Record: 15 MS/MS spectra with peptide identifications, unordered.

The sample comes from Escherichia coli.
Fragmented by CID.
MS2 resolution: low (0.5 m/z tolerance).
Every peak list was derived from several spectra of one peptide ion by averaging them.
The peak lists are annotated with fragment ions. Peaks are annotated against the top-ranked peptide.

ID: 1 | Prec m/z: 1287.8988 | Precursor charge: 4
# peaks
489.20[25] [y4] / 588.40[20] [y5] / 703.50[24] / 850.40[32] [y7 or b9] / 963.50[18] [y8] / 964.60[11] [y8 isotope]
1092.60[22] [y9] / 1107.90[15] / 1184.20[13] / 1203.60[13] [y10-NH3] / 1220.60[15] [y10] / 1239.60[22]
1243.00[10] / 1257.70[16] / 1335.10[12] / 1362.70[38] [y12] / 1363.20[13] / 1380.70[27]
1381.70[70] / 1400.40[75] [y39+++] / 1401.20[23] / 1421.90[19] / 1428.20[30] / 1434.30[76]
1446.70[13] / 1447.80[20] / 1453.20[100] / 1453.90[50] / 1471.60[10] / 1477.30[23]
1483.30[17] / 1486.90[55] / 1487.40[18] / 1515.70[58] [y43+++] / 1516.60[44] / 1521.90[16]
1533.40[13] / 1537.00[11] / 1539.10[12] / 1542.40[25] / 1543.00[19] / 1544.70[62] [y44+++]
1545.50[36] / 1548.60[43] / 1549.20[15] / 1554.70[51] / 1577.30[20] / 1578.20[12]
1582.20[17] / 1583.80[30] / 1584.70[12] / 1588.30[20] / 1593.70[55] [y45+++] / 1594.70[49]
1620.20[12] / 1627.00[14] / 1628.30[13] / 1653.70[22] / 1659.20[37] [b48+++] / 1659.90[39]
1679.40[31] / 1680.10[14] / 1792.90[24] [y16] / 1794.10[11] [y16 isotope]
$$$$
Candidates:
- LASVFSSTGTGGGQEQTITSTWTTLAHHGMVIVPIGYAAQELFDVSQVR 90%
PTMs: none | Calculated monoisotopic mass: 5147.5662 Da | Protein match: NAD(P)H dehydrogenase (quinone) (wrbA, P0A8G6) | Position in protein: 107-155

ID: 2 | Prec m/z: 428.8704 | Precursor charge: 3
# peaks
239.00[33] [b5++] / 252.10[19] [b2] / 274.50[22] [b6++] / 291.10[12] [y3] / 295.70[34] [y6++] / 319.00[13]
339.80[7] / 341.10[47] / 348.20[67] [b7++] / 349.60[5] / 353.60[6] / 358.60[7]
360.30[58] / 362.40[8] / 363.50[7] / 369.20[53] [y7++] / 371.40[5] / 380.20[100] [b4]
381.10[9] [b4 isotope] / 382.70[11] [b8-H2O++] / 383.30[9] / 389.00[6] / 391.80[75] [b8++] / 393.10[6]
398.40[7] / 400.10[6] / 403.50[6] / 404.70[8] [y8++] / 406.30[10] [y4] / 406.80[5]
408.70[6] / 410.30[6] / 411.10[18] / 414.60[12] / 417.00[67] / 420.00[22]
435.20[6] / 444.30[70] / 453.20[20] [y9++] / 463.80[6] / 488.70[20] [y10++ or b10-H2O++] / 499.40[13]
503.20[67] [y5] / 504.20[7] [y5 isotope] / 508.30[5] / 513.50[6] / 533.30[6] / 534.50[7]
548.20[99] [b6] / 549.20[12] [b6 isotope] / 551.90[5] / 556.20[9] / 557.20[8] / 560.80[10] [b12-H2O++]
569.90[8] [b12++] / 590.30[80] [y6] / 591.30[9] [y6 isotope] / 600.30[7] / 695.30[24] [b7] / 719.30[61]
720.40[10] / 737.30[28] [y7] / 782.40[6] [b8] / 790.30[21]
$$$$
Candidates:
- HNGAPAFSPDGSK 99%
PTMs: none | Calculated monoisotopic mass: 1283.5895 Da | Protein match: Tol-Pal system protein TolB (tolB, P0A855) | Position in protein: 245-257

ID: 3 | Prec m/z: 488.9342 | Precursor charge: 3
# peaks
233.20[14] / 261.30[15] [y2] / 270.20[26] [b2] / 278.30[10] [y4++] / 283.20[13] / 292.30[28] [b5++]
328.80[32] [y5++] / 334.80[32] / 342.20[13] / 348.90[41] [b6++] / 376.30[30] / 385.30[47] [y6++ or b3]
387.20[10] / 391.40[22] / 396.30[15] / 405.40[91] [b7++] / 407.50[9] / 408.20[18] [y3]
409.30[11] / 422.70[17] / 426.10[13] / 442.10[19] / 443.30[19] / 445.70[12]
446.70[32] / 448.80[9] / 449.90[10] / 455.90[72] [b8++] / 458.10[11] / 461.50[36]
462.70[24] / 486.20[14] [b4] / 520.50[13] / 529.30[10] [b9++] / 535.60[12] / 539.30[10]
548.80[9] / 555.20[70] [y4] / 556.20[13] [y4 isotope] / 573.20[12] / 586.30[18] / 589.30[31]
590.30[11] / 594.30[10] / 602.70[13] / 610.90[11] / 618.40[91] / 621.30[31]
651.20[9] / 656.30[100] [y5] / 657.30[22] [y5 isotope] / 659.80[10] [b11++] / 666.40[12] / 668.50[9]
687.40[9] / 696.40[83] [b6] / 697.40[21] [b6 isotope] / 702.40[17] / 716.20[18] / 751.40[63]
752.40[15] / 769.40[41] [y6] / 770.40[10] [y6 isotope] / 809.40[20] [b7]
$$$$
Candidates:
- LRDTPILTFM[Oxidation]NK 99%
PTMs: oxidation on M10 | Calculated monoisotopic mass: 1463.7806 Da | Protein match: Peptide chain release factor RF3 (prfC, P0A7I4) | Position in protein: 132-143

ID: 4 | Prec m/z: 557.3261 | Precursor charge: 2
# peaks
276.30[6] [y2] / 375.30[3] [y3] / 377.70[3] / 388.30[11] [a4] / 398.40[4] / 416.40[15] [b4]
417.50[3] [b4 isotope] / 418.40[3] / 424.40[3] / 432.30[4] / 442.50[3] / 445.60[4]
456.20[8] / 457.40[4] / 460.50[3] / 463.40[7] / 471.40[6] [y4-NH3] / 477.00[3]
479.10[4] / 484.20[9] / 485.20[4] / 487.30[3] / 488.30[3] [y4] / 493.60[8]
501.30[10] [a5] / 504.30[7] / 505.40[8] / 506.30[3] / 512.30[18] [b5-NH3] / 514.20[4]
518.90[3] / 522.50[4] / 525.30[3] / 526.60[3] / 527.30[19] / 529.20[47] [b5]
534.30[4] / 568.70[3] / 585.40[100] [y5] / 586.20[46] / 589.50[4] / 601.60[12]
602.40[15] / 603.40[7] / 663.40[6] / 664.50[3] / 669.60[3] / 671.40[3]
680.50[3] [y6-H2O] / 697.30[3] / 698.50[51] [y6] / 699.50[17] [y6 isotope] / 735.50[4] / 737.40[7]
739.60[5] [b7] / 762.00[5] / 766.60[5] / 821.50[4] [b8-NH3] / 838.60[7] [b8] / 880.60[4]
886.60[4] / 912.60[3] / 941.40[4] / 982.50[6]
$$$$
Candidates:
- MGQVLPLVTR 99%
PTMs: none | Calculated monoisotopic mass: 1112.6376 Da | Protein match: 3-ketoacyl-CoA thiolase FadI (fadI, P76503) | Position in protein: 1-10

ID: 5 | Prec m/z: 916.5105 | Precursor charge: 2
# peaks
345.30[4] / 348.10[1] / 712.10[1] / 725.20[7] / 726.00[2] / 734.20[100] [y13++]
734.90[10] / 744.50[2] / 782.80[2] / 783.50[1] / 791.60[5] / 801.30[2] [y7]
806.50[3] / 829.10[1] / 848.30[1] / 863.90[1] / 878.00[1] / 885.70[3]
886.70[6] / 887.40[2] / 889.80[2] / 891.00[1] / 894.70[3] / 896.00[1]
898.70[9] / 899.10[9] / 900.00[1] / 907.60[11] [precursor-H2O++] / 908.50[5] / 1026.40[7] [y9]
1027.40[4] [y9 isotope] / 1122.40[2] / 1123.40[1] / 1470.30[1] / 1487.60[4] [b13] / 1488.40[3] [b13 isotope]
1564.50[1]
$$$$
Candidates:
- HLDGNIRPQTILELGR 90%
PTMs: none | Calculated monoisotopic mass: 1831.0064 Da | Protein match: Adenosine deaminase (add, P22333) | Position in protein: 14-29

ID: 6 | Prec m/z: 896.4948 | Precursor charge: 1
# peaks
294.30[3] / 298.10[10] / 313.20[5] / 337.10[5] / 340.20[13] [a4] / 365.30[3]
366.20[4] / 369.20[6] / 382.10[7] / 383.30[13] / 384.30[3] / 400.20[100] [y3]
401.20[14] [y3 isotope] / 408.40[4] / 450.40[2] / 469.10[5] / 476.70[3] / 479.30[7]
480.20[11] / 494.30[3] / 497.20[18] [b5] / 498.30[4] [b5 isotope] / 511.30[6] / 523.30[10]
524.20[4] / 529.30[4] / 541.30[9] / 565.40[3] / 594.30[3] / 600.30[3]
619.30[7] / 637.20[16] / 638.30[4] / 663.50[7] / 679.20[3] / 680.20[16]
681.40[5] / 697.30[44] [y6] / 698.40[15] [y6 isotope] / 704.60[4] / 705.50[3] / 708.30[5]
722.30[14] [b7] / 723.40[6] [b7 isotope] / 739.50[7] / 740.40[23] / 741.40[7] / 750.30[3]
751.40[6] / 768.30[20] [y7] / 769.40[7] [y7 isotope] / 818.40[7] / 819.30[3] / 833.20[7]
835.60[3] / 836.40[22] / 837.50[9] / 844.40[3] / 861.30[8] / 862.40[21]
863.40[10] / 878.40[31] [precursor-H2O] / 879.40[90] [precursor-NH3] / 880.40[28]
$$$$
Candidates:
- KAPAEPQR 99%
PTMs: none | Calculated monoisotopic mass: 895.4876 Da | Protein match: Dihydrolipoyl dehydrogenase (lpdA, P0A9P0) | Position in protein: 256-263

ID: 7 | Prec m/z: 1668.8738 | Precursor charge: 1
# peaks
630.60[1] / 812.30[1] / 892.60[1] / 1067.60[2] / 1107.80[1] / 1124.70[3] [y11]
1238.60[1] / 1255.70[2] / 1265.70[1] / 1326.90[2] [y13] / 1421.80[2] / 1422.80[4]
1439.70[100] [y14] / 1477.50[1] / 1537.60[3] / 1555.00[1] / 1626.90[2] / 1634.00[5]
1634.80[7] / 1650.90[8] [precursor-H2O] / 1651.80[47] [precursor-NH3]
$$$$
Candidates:
- NDIAMGPLINAAALER 99%
PTMs: none | Calculated monoisotopic mass: 1667.8665 Da | Protein match: Lactaldehyde dehydrogenase (aldA, P25553) | Position in protein: 321-336

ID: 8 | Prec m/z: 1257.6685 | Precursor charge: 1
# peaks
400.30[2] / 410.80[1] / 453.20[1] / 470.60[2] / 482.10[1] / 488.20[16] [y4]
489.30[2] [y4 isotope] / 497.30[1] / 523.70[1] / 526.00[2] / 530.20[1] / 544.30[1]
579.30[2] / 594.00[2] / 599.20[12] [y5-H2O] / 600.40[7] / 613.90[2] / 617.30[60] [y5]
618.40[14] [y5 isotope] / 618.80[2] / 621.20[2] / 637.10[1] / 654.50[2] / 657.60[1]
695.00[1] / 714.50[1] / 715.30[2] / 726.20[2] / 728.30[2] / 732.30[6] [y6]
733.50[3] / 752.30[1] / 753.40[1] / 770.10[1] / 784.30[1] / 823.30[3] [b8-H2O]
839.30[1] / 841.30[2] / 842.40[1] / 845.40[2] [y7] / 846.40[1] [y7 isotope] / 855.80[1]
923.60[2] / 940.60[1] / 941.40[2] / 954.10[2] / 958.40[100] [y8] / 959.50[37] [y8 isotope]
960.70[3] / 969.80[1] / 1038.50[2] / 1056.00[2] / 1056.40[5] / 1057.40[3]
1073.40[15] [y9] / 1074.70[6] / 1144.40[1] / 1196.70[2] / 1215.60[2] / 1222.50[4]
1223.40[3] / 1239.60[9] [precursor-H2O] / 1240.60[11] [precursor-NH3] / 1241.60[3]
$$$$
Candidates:
- LADLLDEALER 99%
PTMs: none | Calculated monoisotopic mass: 1256.6612 Da | Protein match: Arginine--tRNA ligase (argS, P11875) | Position in protein: 390-400

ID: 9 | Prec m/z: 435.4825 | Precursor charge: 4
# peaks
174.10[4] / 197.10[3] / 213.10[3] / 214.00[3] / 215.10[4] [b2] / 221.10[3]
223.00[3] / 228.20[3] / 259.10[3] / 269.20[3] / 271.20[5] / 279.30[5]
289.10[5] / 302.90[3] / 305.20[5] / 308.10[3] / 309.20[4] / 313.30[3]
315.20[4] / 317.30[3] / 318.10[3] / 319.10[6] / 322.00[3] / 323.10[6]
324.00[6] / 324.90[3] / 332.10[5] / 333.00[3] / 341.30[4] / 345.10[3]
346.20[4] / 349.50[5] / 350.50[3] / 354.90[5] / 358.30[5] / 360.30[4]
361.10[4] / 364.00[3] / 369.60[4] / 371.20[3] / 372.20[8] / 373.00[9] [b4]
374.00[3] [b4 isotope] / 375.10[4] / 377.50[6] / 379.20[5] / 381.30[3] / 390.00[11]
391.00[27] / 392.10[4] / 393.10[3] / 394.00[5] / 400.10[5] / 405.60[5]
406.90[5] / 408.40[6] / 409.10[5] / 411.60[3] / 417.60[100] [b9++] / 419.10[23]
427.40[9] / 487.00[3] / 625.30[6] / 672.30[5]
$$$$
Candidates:
- LTGTHVPAGTGTEAASLR 90%
PTMs: none | Calculated monoisotopic mass: 1737.9010 Da | Protein match: RecBCD enzyme subunit RecD (recD, P04993) | Position in protein: 332-349

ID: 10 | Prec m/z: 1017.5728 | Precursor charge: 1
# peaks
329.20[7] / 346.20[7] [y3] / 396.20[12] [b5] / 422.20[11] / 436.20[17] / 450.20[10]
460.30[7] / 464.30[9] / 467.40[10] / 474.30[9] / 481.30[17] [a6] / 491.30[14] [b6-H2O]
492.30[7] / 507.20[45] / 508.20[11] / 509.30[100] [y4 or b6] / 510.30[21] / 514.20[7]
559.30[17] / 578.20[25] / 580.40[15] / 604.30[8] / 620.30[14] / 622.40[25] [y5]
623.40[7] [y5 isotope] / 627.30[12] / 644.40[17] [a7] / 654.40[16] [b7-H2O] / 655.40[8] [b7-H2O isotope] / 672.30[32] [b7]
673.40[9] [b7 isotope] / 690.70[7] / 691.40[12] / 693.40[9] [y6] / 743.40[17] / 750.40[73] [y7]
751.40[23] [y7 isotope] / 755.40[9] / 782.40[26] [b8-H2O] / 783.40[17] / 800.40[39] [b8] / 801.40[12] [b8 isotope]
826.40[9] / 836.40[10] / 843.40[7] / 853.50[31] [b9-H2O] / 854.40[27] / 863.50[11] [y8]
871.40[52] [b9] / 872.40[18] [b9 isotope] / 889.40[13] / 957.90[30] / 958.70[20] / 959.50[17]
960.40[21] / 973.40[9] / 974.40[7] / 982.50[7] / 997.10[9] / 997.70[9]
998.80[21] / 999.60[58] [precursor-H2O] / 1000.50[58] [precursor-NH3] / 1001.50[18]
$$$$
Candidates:
- GPIGAIYQAK 99%
PTMs: none | Calculated monoisotopic mass: 1016.5655 Da | Protein match: Pyruvate dehydrogenase E1 component (aceE, P0AFG8) | Position in protein: 198-207

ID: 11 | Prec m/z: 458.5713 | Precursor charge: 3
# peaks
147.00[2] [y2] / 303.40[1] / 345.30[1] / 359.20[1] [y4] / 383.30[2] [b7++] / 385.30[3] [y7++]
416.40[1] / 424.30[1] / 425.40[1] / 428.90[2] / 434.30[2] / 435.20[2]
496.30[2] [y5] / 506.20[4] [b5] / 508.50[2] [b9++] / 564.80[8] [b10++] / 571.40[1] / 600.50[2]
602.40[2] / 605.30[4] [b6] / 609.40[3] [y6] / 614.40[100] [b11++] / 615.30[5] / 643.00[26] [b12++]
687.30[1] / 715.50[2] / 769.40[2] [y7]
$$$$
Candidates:
- HVGPDVC[Carbamidomethyl]LHLVGA 99%
PTMs: carbamidomethylation on C7 | Calculated monoisotopic mass: 1372.6922 Da | Protein match: Riboflavin biosynthesis protein RibD (ribD, P25539) | Position in protein: 355-367

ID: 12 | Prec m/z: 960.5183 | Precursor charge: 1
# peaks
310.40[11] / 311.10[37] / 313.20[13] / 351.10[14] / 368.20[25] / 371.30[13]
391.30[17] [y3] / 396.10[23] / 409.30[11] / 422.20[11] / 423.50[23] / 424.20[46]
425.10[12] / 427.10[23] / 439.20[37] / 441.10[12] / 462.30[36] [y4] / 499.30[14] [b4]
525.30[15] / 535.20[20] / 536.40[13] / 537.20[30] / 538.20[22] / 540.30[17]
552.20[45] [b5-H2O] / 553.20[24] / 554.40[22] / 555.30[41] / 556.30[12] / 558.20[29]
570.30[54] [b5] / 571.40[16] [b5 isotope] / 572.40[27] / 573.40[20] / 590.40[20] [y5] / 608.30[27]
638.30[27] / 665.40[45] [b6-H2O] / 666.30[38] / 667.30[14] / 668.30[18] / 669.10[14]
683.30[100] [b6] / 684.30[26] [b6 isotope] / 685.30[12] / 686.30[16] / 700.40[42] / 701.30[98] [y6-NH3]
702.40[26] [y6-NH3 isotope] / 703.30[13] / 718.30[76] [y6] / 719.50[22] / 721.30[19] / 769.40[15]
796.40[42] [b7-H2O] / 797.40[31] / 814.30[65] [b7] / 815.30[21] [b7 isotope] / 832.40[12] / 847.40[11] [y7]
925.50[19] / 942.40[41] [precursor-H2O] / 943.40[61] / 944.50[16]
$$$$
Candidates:
- LEQQALMK 99%
PTMs: none | Calculated monoisotopic mass: 959.5110 Da | Protein match: Chaperone protein ClpB (clpB, P63284) | Position in protein: 424-431

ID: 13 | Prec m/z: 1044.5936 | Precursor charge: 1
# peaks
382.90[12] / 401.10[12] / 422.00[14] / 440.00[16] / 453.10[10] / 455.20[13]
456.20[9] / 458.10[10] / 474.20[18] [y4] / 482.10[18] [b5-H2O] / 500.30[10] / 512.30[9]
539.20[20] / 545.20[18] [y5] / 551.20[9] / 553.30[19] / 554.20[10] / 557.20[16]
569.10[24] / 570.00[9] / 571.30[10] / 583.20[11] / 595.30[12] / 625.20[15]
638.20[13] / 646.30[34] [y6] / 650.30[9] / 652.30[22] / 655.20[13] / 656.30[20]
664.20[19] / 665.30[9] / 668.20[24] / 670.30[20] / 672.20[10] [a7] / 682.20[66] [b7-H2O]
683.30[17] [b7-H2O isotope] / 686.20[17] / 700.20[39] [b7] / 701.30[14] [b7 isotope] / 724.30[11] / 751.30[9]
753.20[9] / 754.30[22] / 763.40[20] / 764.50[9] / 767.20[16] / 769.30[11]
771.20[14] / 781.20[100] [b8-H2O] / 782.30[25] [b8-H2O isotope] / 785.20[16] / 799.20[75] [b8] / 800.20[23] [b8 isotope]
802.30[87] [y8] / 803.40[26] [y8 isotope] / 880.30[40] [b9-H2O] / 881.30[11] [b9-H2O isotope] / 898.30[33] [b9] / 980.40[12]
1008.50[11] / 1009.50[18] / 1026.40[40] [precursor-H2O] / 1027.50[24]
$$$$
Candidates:
- LEGVTAEVVK 99%
PTMs: none | Calculated monoisotopic mass: 1043.5863 Da | Protein match: Endoribonuclease YicC (yicC, P23839) | Position in protein: 160-169

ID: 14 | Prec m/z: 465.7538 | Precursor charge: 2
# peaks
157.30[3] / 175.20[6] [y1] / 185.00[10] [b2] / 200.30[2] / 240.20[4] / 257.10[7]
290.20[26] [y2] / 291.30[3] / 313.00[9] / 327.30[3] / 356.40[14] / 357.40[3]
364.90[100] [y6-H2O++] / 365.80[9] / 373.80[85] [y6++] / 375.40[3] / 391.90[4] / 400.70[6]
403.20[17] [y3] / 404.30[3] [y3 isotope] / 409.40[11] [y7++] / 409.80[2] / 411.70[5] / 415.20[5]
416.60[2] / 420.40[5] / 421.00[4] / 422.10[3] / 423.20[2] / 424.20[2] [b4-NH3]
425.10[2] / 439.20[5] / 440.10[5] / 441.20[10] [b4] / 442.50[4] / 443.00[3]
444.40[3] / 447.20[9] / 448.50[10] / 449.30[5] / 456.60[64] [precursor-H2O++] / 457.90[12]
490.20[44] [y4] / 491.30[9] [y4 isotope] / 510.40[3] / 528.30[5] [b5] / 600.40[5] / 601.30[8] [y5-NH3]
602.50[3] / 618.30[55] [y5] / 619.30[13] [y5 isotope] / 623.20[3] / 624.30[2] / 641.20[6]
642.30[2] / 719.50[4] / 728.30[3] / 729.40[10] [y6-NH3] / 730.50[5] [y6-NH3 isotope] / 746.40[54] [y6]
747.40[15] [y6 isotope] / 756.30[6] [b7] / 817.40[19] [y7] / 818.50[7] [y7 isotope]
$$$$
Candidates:
- IAQQSLDR 99%
PTMs: none | Calculated monoisotopic mass: 929.4930 Da | Protein match: Probable ketoamine kinase YniA (yniA, P77739) | Position in protein: 275-282

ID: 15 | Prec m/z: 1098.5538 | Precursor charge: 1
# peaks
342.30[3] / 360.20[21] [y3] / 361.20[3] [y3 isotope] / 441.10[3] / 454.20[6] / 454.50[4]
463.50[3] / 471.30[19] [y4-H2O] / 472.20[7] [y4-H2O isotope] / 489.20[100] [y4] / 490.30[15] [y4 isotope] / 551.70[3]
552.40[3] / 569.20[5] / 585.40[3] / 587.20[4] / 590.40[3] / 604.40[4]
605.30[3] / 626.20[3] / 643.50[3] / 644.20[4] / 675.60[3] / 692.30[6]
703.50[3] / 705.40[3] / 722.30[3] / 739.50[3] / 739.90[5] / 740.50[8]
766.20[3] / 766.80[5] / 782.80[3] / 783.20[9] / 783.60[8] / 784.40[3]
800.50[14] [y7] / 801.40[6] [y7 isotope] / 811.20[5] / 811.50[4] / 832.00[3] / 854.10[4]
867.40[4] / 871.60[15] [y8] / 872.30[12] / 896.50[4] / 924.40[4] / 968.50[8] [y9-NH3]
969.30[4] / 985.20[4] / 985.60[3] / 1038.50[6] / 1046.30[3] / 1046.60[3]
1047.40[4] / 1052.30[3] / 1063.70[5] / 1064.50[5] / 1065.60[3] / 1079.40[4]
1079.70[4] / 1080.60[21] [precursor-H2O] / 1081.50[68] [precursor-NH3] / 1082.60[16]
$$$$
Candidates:
- LNAPVDEQGR 99%
PTMs: none | Calculated monoisotopic mass: 1097.5465 Da | Protein match: Phosphate acetyltransferase (pta, P0A9M8) | Position in protein: 175-184